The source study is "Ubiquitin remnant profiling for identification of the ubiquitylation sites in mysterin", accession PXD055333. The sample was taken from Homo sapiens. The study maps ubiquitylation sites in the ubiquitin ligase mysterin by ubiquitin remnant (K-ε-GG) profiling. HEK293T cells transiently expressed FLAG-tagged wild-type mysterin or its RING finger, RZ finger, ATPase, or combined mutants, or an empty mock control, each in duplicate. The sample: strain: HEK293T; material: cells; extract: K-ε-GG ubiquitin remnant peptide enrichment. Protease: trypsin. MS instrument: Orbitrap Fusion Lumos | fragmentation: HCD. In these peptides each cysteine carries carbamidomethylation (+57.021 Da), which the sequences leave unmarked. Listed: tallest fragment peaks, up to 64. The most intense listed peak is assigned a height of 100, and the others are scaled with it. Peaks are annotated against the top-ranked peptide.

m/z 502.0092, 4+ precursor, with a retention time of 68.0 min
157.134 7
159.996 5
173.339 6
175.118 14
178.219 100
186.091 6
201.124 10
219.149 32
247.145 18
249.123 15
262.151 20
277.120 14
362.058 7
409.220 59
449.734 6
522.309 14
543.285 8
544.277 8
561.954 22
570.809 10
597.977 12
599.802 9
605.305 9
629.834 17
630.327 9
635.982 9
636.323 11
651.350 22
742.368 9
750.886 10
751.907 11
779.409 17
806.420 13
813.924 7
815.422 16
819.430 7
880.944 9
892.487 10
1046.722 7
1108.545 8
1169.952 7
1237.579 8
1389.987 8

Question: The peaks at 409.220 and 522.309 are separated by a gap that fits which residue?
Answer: Measured gap 113.089 versus residue mass 113.084: a match to leucine or isoleucine (L/I).

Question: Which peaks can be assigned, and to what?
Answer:
mz,ion
175.118,y1 +R
262.151,y2 +S
409.220,y3 +F
522.309,y4 +L
651.350,y5 +E
779.409,y6 +Q
892.487,y7 +L
629.834,y10^2 +TQH
750.886,y11^2 +K[GG]
815.422,y12^2 +E
635.982,y14^3 +FE
247.145,b2 +VF
742.368,b11^2
806.420,y12-H2O^2
605.305,b9-NH3^2
219.149,a2
249.123,internal FE-CO
277.120,internal FE

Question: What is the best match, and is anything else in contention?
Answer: VFEEK[GG]TQHLQELFSR (prob. 99%)

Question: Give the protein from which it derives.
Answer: Probable ATP-dependent RNA helicase DDX20 (DDX20, Q9UHI6), residues 292 to 306.

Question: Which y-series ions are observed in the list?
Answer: y1, y2, y3, y4, y5, y6, y7, y10, y11, y12 and y14.

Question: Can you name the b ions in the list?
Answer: b2 and b11.

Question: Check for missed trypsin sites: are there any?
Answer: It has none.